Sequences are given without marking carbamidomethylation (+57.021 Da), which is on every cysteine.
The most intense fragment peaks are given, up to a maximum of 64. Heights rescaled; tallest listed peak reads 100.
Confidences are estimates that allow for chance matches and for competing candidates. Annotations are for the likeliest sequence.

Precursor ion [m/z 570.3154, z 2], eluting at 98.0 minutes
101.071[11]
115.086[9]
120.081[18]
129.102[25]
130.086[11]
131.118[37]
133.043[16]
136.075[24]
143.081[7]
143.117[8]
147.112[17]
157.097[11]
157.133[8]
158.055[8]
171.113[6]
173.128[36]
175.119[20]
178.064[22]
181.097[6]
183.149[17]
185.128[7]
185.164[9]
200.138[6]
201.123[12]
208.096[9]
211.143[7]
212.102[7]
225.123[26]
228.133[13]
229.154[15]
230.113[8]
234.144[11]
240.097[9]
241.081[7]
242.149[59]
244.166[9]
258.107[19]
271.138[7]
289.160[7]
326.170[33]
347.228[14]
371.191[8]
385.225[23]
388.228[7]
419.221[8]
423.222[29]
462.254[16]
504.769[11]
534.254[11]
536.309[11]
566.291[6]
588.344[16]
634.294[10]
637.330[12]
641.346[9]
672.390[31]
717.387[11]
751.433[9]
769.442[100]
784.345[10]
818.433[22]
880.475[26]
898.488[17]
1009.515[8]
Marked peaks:
175.119	y1
672.390	y5
769.442	y6
385.225	y6^2
898.488	y7
242.149	b2
371.191	b3
880.475	y7-H2O
225.123	b2-NH3
101.071	a1
120.081	F immonium
Interpretation: QIEPPFRPR
Estimated confidence: 0.80
Lower-ranked matches: IQEPPFRPR [0.10]
These differ by one swap of neighbours.

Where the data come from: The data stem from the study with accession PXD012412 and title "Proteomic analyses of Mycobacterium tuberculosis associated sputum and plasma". Organisms in this study: Mycobacterium tuberculosis and Homo sapiens. Sample details: extract: FASP tryptic digest. Proteins were digested with trypsin. The peptide ions were fragmented by HCD; the mass spectrometer was Q Exactive.